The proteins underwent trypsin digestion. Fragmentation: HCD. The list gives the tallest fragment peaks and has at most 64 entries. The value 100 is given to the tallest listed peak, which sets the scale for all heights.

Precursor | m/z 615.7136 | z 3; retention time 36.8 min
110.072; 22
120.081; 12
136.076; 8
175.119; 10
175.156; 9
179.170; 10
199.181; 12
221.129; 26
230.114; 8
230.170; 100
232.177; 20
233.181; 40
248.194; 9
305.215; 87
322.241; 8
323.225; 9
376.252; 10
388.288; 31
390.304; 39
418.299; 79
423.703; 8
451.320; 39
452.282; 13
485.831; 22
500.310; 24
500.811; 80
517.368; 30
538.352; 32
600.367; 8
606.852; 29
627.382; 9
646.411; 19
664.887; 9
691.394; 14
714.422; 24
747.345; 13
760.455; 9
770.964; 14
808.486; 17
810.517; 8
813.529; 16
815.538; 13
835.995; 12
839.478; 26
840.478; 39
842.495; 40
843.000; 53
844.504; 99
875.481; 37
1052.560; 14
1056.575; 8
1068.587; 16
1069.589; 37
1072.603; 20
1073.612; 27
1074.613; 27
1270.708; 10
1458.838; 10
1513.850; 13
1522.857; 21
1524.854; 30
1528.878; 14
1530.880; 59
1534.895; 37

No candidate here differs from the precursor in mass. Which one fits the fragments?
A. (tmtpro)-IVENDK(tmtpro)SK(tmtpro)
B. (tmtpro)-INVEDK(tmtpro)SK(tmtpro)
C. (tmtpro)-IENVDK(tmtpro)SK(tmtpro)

Select A ((tmtpro)-IVENDK(tmtpro)SK(tmtpro)).

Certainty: near certain
Peak annotations: 305.215 -> tag ion, 418.299 -> b1, 390.304 -> a1, 451.320 -> y1, 875.481 -> b5, 538.352 -> y2, 517.368 -> b2, 714.422 -> y7++, 485.831 -> y3++, 646.411 -> b3, 664.887 -> y6++, 760.455 -> b4, 600.367 -> y5++